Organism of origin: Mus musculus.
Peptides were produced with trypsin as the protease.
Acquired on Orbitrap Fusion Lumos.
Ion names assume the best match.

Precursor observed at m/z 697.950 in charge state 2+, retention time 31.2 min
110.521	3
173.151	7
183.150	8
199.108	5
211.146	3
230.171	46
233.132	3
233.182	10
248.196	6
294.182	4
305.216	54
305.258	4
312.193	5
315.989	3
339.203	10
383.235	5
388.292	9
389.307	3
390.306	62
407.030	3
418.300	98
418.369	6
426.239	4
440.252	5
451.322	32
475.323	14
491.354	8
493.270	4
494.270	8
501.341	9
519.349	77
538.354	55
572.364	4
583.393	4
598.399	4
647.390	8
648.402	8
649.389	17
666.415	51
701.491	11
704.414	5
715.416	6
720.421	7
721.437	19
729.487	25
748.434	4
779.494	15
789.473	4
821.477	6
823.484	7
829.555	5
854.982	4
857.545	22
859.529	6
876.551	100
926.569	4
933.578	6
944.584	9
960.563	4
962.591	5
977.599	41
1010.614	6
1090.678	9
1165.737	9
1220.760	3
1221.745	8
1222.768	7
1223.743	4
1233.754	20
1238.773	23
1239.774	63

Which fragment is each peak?
451.322: y1, 538.354: y2, 666.415: y3, 779.494: y4, 876.551: y5, 977.599: y6, 418.300: b1, 519.349: b2, 729.487: b4, 857.545: b5, 944.584: b6, 648.402: y3-18, 649.389: y3-17, 859.529: y5-17, 501.341: b2-18, 926.569: b6-18, 390.306: a1, 491.354: a2, 701.491: a4, 829.555: a5, 183.150: internal PI-28, 199.108: internal TP, 211.146: internal PI, 294.182: internal TPI-18, 312.193: internal TPI, 339.203: internal PIQ, 426.239: internal PIQS, 440.252: internal TPIQ, 305.216: cleaved tag

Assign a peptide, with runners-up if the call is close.
(+304.21)-ITPIQSK(+304.21), near certain

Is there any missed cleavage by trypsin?
Missed sites: 0.

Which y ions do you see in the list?
y1, y2, y3, y4, y5 and y6.

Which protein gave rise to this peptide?
Adenylate kinase 4, mitochondrial (Ak4, Q9WUR9), residues 214 to 220.

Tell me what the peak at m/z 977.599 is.
mz=977.599; ion=y6; description=the last 6 residues (TPIQSK), charge 1+